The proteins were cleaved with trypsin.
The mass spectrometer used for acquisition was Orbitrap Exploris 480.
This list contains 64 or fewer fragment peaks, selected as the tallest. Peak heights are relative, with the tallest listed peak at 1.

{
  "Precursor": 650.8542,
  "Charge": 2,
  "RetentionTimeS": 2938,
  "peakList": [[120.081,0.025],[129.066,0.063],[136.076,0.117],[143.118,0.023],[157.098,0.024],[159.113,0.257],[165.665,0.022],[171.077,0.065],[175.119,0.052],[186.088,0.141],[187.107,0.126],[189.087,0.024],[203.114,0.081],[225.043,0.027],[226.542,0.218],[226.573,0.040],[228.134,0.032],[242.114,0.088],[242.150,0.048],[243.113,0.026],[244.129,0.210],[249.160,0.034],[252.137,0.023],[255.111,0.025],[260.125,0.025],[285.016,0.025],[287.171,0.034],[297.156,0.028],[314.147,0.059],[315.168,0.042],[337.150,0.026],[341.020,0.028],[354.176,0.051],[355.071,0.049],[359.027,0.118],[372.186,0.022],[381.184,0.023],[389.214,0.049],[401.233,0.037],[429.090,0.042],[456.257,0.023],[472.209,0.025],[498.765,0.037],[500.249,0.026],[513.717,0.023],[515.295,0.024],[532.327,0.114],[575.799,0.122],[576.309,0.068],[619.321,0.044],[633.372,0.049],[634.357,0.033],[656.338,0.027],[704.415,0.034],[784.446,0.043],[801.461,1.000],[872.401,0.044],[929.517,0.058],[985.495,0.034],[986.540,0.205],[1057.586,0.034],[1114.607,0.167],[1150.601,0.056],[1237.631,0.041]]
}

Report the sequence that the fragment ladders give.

Given a precursor m/z of 650.8542 and a charge of 2+, the neutral mass equals 1299.694 Da.

y series, C-terminal residue first, counted from water plus a proton (19.018):
y1 175.119: +156.101 = R
y ion 532.327: +357.208 = residues left unassigned
y ion 633.372: +101.045 = T
y ion 704.415: +71.043 = A
y ion 801.461: +97.046 = P
y ion 929.517: +128.056 = Q
y ion 986.540: +57.023 = G
y ion 1057.586: +71.046 = A
y ion 1114.607: +57.021 = G
Beyond the last y ion, up to the whole peptide (MH+): 186.09 = possibly W, or S + V (order not shown)

b ions read from the N-terminal end; the starting point is a proton (1.007):
b2 187.107: +186.100 = possibly S + V (order not shown)
b3 244.129: +57.022 = G
b4 315.168: +71.039 = A
b5 372.186: +57.018 = G
b6 500.249: +128.063 = Q

So far the sequence reads (186.100 Da)GAGQPAT(357.208 Da)R, with masses in place of the unread parts.

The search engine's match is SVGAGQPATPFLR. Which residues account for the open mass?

SV accounts for the 186.100 gap (calc. 186.100).
PFL accounts for the 357.208 gap (calc. 357.205).
Whole peptide: calculated 1299.694 Da, measured 1299.694.

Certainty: 99%
Assigned peaks: 120.08 imm F; 129.07 internal GA; 157.10 internal VG; 159.11 a2; 175.12 y1; 186.09 internal GQ; 187.11 b2; 228.13 internal VGA; 244.13 b3; 287.17 a4; 297.16 b4-H2O; 314.15 internal GAGQ; 315.17 b4; 354.18 b5-H2O; 372.19 b5; 401.23 y7++; 456.26 y8-H2O++; 500.25 b6; 515.30 y4-NH3; 532.33 y4; 633.37 y5; 704.42 y6; 784.45 y7-NH3; 801.46 y7; 929.52 y8; 986.54 y9; 1057.59 y10; 1114.61 y11